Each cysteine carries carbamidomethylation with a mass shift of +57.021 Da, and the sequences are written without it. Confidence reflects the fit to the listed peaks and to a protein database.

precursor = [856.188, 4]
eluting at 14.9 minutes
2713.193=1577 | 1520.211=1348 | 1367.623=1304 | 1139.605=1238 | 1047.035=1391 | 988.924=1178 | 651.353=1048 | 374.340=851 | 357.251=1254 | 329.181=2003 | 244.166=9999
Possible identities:
1. LNTWDQFEIPKPFSEVHYYM(ox)LEPAIIPK - 60%
Assignments: 244.166 y2; 329.181 b3; 357.251 y3

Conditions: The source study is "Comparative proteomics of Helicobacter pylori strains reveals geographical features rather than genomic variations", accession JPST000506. The sample: organism: Helicobacter pylori. Enzymatic digestion was performed using trypsin.